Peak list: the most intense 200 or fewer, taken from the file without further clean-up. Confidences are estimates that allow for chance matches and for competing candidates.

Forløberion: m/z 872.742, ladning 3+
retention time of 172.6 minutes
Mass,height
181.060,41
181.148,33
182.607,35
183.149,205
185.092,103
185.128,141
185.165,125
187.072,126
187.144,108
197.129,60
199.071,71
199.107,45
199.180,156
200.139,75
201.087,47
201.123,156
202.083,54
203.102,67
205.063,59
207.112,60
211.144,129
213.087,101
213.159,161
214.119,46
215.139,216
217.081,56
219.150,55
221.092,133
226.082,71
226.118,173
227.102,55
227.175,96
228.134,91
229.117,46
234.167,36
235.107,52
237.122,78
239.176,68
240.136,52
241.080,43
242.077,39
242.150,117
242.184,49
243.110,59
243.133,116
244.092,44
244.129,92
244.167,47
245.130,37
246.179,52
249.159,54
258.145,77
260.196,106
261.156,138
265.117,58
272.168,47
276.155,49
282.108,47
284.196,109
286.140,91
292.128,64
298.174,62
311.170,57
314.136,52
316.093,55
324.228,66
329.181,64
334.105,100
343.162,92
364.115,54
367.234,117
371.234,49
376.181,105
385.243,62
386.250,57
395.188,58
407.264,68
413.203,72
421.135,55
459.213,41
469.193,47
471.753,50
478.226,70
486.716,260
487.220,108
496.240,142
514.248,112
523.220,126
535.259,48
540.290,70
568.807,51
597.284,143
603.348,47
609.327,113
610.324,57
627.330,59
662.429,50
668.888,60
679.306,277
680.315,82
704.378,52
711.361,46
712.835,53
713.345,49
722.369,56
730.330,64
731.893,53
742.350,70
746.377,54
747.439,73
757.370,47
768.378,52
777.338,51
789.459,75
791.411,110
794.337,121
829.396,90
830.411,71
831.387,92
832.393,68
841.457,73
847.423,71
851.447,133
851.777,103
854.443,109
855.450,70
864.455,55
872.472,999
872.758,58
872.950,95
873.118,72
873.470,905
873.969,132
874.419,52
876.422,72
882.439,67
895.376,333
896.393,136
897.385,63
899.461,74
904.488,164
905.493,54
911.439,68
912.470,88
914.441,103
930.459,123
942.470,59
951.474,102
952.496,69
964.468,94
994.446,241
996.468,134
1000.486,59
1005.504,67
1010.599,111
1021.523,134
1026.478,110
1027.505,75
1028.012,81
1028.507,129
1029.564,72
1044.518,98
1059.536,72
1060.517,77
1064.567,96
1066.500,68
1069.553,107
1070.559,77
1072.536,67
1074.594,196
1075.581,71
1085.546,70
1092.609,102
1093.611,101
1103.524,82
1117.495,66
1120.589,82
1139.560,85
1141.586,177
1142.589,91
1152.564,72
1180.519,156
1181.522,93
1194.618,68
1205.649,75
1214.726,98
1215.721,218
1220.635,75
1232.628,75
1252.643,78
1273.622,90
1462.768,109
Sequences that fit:
  YGIPDSLTILSEM[+15.9949]GEVTDGVM[+15.9949]DNK (90%)
Formula: C110H178N26O43S2 | Calculated mass: 2615.1983 Da | Protein match: PAT complex subunit CCDC47 (ccdc47, Q66I12) | Protein positions: 296-319 | Order not fixed by the main ion series: Y1-G2, I3-L7, I9-M13, G14-E15, G19-V20, N23-K24
Annotated peaks:
- 895.376: y8
- 679.306: y6
- 994.446: y9
- 1180.519: y11
- 261.156: y2
- 221.092: b2
- 523.220: y4
- 930.459: y9-CH4SO
- 794.337: y7
- 376.181: y3
- 1181.522: y11 13C
- 244.129: y2-NH3
- 831.387: y8-CH4SO
- 829.396: b8-H2O
- 680.315: y6 13C
- 847.423: b8
- 832.393: y8-CH4SO 13C
- 746.377: b7
- 245.130: y2-NH3 13C

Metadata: Sample species: Danio rerio. Proteomics of whole brain homogenates from zebrafish larvae carrying the gabra1 sa43718 nonsense allele compared with wildtype siblings. Pools of nine brains per genotype with two biological replicates were analysed to find proteins with abnormal expression after loss of gabra1 function. Conditions of this sample: material: whole brain homogenate. The proteins were cleaved with trypsin. Mass spectrometer used: Q Exactive.